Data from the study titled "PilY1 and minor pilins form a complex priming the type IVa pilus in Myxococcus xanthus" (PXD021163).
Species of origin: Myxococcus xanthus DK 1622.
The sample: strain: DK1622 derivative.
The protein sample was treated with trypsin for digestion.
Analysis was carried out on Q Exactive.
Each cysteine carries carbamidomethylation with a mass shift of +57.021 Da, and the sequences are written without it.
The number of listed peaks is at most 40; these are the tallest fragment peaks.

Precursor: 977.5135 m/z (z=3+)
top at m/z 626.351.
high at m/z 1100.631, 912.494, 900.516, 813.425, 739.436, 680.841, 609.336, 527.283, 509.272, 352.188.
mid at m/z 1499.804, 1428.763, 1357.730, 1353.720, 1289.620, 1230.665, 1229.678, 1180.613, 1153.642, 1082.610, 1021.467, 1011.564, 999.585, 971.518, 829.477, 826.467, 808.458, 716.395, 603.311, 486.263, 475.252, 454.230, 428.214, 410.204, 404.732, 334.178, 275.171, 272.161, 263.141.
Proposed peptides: {"LGTAEVESALVAHEAVAEAAVVGFPHDLK": 0.90}
Formula: C131H208N34O42
Theoretical neutral mass: 2929.5185 Da
Precursor error: +0.0 ppm
Share of listed intensity explained: 24%
Backbone bonds with an ion: 10 of 28
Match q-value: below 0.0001
Protein match: Acetyl-coenzyme A synthetase (acsA, Q1D030)
Location: 527-555
Protein's organism: Myxococcus xanthus
Measured neutral mass: 2929.519 Da
What each peak is:
609.336	y(5)
813.425	y(7)
912.494	y(8)
1011.564	y(9)
1082.610	y(10)
1153.642	y(11)
1353.720	y(13)
1180.613	y(23)^2
272.161	b(3)
971.518	b(10)
454.230	b(5)-H2O